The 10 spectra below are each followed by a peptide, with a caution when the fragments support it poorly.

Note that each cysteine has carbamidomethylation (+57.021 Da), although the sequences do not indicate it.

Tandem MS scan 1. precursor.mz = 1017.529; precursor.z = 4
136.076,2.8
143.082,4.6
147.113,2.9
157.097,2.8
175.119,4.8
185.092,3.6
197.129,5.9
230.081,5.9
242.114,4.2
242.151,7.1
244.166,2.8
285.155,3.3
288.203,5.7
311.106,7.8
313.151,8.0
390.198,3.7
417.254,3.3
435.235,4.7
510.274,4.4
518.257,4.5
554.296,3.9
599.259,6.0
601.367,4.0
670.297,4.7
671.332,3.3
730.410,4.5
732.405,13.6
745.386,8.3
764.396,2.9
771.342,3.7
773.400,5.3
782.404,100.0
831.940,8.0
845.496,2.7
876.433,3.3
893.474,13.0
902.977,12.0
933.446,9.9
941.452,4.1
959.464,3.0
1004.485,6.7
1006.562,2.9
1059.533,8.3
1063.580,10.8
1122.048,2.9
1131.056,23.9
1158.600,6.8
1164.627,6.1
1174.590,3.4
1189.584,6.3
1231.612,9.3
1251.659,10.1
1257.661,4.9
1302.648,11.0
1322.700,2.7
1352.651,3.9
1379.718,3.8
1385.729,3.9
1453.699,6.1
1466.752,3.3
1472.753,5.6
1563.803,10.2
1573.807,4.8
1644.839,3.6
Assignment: (+43.01)-DSRGNPTVEVDLFTSKGLFRAAVPSGASTGIYEALELR (90%)
Elemental formula: C178H284N50O59
Monoisotopic mass: 4066.0760 Da
Residues whose order the peaks leave open: D1-P6, V8-R20, A34-E36
Fragment ions: Imm-Y at 136.076; internal AA at 143.082; internal PS-CO at 157.097; y1 at 175.119; internal PS at 185.092; internal VP at 197.129; internal PSG at 242.114; internal AAV at 242.151; y2 at 288.203; internal NPT at 313.151; y5 at 601.367; b6 at 670.297; y6 at 730.410; b7 at 771.342; y15-H2O(2+) at 773.400; y15(2+) at 782.404; y16(2+) at 831.940; y7 at 893.474; y18(2+) at 902.977; y8 at 1006.562; y9 at 1063.580; b21-H2O(2+) at 1158.600; y10 at 1164.627; y11 at 1251.659; y12 at 1322.700; y13 at 1379.718; y14 at 1466.752; y15 at 1563.803

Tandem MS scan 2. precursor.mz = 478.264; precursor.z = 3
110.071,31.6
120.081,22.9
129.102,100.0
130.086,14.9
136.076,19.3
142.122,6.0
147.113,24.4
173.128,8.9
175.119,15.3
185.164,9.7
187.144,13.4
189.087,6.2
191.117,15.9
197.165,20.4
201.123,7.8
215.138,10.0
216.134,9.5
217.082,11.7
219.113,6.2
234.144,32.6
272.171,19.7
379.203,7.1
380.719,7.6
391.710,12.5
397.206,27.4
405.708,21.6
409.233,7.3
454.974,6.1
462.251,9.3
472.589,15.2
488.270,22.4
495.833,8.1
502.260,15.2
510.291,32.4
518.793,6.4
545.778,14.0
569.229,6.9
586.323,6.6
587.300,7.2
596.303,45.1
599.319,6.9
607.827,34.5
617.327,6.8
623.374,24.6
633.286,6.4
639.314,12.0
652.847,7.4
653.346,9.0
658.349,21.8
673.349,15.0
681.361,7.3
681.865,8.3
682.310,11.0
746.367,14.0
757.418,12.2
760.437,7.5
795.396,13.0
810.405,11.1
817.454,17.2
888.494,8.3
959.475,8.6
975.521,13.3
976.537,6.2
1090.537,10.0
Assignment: KITDSAGHILYSK (99%)
Elemental formula: C64H105N17O20
Monoisotopic mass: 1431.7722 Da
Residues whose order the peaks leave open: none
Fragment ions: Imm-H at 110.071; y1-H2O at 129.102; y1-NH3 at 130.086; Imm-Y at 136.076; y1 at 147.113; internal IT-CO at 187.144; internal TD-CO at 189.087; internal IT at 215.138; y2-H2O at 216.134; internal TD at 217.082; y2 at 234.144; y3-H2O at 379.203; y6(2+) at 380.719; y3 at 397.206; b8(2+) at 405.708; y7(2+) at 409.233; b9(2+) at 462.251; p-NH3(3+) at 472.589; y9(2+) at 488.270; y4 at 510.291; b10(2+) at 518.793; y10(2+) at 545.778; y11-H2O(2+) at 587.300; y11(2+) at 596.303; y5 at 623.374; y12(2+) at 652.847; y12(2+)+i at 653.346; b7 at 673.349; y6 at 760.437; b8 at 810.405; y7 at 817.454; y8 at 888.494; y9 at 975.521; y10 at 1090.537

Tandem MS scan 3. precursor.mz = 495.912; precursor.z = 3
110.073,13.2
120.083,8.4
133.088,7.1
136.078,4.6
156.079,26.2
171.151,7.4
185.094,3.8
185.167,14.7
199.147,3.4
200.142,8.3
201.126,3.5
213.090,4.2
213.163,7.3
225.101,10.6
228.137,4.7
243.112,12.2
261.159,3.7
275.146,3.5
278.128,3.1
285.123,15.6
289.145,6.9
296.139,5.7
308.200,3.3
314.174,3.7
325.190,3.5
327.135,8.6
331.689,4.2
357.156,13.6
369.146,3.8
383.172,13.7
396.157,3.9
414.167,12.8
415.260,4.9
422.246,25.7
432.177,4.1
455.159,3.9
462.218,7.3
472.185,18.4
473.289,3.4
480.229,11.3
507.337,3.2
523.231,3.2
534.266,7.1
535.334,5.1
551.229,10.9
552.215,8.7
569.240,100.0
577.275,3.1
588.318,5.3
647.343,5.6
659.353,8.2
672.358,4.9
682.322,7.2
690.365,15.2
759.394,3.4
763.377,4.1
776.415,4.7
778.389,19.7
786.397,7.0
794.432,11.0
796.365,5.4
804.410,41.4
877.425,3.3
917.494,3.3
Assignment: ASHSPPLNLPN(+0.98)NSH (75%); alternatively ASHSPPLNLPNN(+0.98)SH (20%)
Positional isomers that this scan does not fully resolve.
Fragment ions (best match): Imm-H at 110.073; y1 at 156.079; internal SP at 185.094; internal LN-CO at 200.142; internal PN(+0.98) at 213.090; y2-H2O at 225.101; internal LN at 228.137; y2 at 243.112; b3-H2O at 278.128; y5(2+) at 285.123; b6(2+) at 289.145; b3 at 296.139; internal PPL at 308.200; internal PLN at 325.190; internal PN(+0.98)N at 327.135; y3 at 357.156; b4 at 383.172; internal PN(+0.98)NS at 414.167; internal PPLN at 422.246; y4-NH3 at 455.159; b5-H2O at 462.218; y4 at 472.185; b5 at 480.229; internal PPLNL at 535.334; y5-H2O at 551.229; y5-NH3 at 552.215; y5 at 569.240; b6 at 577.275; b7-H2O at 672.358; y6 at 682.322; b7 at 690.365; a8 at 776.415; b8-H2O at 786.397; y7 at 796.365; b8 at 804.410; b9 at 917.494

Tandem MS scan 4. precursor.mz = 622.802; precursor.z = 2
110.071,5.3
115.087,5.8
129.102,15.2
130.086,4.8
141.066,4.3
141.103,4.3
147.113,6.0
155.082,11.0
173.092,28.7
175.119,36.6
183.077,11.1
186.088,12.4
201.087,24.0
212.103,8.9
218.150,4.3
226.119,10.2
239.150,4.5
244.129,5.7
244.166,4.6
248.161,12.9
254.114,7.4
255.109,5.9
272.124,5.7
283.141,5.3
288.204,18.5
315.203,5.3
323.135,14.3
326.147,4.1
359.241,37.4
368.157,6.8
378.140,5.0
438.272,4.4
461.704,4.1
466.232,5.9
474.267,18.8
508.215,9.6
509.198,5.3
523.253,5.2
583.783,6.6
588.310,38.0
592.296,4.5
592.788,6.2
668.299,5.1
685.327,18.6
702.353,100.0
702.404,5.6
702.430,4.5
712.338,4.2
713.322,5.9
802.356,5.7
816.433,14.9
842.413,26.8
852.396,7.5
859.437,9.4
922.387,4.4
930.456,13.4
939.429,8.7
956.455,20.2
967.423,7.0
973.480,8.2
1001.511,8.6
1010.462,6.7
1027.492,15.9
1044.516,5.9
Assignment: EAANR(+0.98)NNDALR (80%); alternatively EAANRN(+0.98)NDALR (20%)
Positional isomers that this scan does not fully resolve.
Fragment ions (best match): a2 at 173.092; y1 at 175.119; b2-H2O at 183.077; internal AN at 186.088; b2 at 201.087; a3 at 244.129; b3-H2O at 254.114; b3 at 272.124; y2 at 288.204; y3 at 359.241; b4-H2O at 368.157; y4 at 474.267; y5 at 588.310; y6-NH3 at 685.327; y6 at 702.353; y7-NH3 at 842.413; y7 at 859.437; y8-NH3 at 956.455; y8 at 973.480; y9-NH3 at 1027.492; y9 at 1044.516

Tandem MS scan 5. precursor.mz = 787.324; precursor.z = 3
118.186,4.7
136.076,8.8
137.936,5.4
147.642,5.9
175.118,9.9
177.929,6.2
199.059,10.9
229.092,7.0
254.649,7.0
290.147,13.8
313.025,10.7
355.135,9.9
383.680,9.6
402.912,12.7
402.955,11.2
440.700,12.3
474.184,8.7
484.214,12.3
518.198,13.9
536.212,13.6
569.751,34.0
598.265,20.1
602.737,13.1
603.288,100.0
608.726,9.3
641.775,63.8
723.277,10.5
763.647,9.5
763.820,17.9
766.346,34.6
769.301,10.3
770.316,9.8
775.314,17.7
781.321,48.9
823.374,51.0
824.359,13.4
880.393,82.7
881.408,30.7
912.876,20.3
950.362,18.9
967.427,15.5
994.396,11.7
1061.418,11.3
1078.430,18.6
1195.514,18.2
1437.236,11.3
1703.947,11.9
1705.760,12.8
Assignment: GGSGGGYGNQDQSGGGGSGGYGQQDR (99%)
Elemental formula: C91H134N34O41
Monoisotopic mass: 2358.9446 Da
Residues whose order the peaks leave open: G1-G6, G8-D11, G22-Q24
Fragment ions: Imm-Y at 136.076; y1 at 175.118; internal GGGG at 229.092; y2 at 290.147; b6-H2O at 355.135; y6(2+) at 383.680; y8(2+) at 440.700; y9(2+) at 484.214; b7-H2O at 518.198; b7 at 536.212; y12(2+) at 569.751; y13(2+) at 598.265; y5 at 603.288; y14(2+) at 641.775; y6 at 766.346; p-H2O(3+) at 781.321; y7 at 823.374; y8 at 880.393; y19(2+) at 912.876; b11 at 950.362; y9 at 967.427; y20(2+) at 994.396; b12 at 1078.430; y13 at 1195.514

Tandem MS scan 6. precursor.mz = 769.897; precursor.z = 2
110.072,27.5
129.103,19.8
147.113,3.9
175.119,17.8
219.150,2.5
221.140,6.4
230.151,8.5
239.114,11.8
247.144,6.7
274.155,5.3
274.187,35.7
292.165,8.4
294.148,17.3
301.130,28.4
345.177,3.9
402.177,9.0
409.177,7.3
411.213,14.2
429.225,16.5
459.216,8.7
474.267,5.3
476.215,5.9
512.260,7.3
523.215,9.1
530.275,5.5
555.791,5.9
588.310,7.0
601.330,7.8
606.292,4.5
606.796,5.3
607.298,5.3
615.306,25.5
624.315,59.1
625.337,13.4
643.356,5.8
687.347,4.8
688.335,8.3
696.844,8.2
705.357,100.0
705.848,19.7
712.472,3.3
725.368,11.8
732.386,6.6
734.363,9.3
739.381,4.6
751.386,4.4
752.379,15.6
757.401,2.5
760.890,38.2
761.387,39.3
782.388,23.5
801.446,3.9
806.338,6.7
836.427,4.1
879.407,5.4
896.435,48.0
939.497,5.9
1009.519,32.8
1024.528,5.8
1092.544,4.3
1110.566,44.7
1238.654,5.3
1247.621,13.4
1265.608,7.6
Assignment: KYHTINGHNAEVR (99%)
Elemental formula: C66H103N23O20
Monoisotopic mass: 1537.7750 Da
Residues whose order the peaks leave open: A10-E11
Fragment ions: Imm-H at 110.072; y1 at 175.119; internal HT at 239.114; b2-H2O at 274.155; y2 at 274.187; b2 at 292.165; internal YH at 301.130; internal YHT at 402.177; b3-H2O at 411.213; b3 at 429.225; y4 at 474.267; b4-H2O at 512.260; b4 at 530.275; y10(2+) at 555.791; y5 at 588.310; y11-H2O(2+) at 615.306; y11(2+) at 624.315; b5 at 643.356; y12-H2O(2+) at 696.844; y12(2+) at 705.848; y6 at 725.368; b6-H2O at 739.381; b6 at 757.401; p-H2O(2+) at 760.890; p-NH3(2+) at 761.387; y7 at 782.388; y8-NH3 at 879.407; y8 at 896.435; y9 at 1009.519; y10 at 1110.566; y11 at 1247.621; b11 at 1265.608

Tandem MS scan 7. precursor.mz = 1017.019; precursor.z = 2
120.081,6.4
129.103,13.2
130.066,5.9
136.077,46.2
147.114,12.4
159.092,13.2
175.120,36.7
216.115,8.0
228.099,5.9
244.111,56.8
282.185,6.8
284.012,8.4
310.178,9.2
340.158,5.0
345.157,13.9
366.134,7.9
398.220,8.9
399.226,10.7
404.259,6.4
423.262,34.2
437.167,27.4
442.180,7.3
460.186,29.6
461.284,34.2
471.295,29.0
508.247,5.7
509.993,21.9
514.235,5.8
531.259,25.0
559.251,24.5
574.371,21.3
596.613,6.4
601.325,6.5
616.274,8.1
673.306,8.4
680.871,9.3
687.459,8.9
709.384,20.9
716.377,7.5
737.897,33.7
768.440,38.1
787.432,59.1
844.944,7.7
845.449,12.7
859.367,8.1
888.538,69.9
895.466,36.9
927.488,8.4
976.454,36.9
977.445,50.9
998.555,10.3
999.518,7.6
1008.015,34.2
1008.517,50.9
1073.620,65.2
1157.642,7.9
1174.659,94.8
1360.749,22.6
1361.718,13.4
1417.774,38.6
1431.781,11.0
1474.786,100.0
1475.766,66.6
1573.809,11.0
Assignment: GWTDVGGWTGQGGSILGTKR (99%)
Elemental formula: C89H137N27O28
Monoisotopic mass: 2032.0126 Da
Residues whose order the peaks leave open: G1-W2, G10-Q11, G12-S14, T18-K19
Fragment ions: Imm-W at 159.092; y1 at 175.120; a2 at 216.115; b2 at 244.111; b3 at 345.157; y3 at 404.259; b4-H2O at 442.180; b4 at 460.186; y4 at 461.284; a5 at 531.259; b5 at 559.251; y5 at 574.371; b6 at 616.274; b7 at 673.306; y13(2+) at 680.871; y6 at 687.459; y14(2+) at 709.384; y15(2+) at 737.897; y16(2+) at 787.432; y17(2+) at 844.944; y17(2+)+i at 845.449; b8 at 859.367; y9 at 888.538; y18(2+) at 895.466; y10-H2O at 998.555; p-H2O(2+) at 1008.015; p-NH3(2+) at 1008.517; y11 at 1073.620; y12-NH3 at 1157.642; y12 at 1174.659; y13 at 1360.749; y14 at 1417.774; y15 at 1474.786

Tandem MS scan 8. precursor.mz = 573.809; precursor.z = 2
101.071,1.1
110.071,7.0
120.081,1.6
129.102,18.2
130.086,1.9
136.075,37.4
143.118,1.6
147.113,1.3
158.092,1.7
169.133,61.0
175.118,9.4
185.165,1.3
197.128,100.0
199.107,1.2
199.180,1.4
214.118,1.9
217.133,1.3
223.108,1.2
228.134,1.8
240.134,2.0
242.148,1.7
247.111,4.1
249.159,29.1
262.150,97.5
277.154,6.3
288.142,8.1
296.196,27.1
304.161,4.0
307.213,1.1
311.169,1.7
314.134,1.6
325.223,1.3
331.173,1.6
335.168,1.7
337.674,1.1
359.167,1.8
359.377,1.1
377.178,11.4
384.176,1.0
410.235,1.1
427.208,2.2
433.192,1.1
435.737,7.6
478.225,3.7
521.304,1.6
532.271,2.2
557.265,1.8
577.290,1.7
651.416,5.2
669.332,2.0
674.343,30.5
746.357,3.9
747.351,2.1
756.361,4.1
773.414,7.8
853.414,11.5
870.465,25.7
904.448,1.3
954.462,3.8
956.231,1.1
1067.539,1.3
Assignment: LYPVVPTN(+0.98)SR (99%)
Elemental formula: C52H83N13O16
Monoisotopic mass: 1145.6081 Da
Residues whose order the peaks leave open: L1-Y2
Fragment ions: Imm-Y at 136.075; y1-NH3 at 158.092; internal PV-CO at 169.133; y1 at 175.118; internal PV at 197.128; internal PT at 199.107; a2 at 249.159; y2 at 262.150; b2 at 277.154; y5(2+) at 288.142; internal PVV at 296.196; internal PTN(+0.98) at 314.134; y6(2+) at 337.674; y3-H2O at 359.167; y3 at 377.178; y8(2+) at 435.737; y4 at 478.225; y5-H2O at 557.265; y6 at 674.343; y7 at 773.414; y8 at 870.465
Probable second peptide in the scan: KPVVNIITPSHVEER, 3+, precursor 573.32. Ions: y2 at 304.161; b3 at 325.223; y4 at 532.271; b6 at 651.416; y5 at 669.332; y6 at 756.361; y7 at 853.414; y8 at 954.462; y9 at 1067.539

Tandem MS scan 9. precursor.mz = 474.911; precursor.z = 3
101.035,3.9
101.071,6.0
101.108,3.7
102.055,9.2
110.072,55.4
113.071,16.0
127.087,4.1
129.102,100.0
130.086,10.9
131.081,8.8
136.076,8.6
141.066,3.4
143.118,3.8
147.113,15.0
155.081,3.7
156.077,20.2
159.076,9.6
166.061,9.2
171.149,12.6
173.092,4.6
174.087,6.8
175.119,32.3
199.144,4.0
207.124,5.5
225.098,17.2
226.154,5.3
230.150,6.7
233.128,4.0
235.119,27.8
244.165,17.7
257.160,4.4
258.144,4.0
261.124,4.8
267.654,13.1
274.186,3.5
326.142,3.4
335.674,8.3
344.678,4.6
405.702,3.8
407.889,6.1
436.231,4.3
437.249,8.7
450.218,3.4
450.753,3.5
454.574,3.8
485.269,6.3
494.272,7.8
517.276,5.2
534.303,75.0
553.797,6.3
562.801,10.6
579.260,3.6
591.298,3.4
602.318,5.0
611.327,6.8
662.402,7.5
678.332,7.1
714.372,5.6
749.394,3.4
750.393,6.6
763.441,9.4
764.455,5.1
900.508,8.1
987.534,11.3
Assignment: (+43.01)-GTPHSHTKPYVR (90%)
Elemental formula: C62H95N21O18
Monoisotopic mass: 1421.7164 Da
Residues whose order the peaks leave open: none
Fragment ions: b1 at 101.035; Imm-K at 101.108; Imm-H at 110.072; Imm-Y at 136.076; a2 at 174.087; y1 at 175.119; internal PH-CO at 207.124; internal HS at 225.098; internal KP at 226.154; internal TK at 230.150; internal PY-CO at 233.128; internal PH at 235.119; y2-NH3 at 257.160; internal PY at 261.124; y4(2+) at 267.654; y2 at 274.186; y10(3+) at 407.889; y3 at 437.249; y7(2+) at 450.753; y8-H2O(2+) at 485.269; y8(2+) at 494.272; y4-NH3 at 517.276; y4 at 534.303; y9-H2O(2+) at 553.797; y9(2+) at 562.801; y10-H2O(2+) at 602.318; y10(2+) at 611.327; y5 at 662.402; y6 at 763.441; y7 at 900.508; y8 at 987.534

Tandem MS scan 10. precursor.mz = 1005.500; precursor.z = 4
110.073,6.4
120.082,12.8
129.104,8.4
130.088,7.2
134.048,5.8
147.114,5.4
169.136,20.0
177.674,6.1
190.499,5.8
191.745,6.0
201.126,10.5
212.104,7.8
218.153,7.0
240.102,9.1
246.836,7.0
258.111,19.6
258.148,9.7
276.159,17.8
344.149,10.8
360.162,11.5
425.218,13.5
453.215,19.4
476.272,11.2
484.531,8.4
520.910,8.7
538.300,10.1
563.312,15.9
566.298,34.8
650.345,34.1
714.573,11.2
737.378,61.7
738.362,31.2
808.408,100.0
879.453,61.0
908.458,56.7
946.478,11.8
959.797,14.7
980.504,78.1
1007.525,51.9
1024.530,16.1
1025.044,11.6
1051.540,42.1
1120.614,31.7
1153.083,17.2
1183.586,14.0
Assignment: AEREIVRDIKEKLCYVALDFENEM(+15.99)ATAASSSSLEK (90%)
Elemental formula: C171H280N46O61S2
Monoisotopic mass: 4017.9663 Da
Residues whose order the peaks leave open: A1-M24, S32-L33
Fragment ions: Imm-F at 120.082; y1-H2O at 129.104; y1-NH3 at 130.088; y1 at 147.114; internal SL at 201.126; y2-H2O at 258.148; y2 at 276.159; y4 at 476.272; y5 at 563.312; y6 at 650.345; y7 at 737.378; y8 at 808.408; y9 at 879.453; y10 at 980.504; y11 at 1051.540

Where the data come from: The sample originates from Homo sapiens. Tandem mass spectra were obtained by HCD.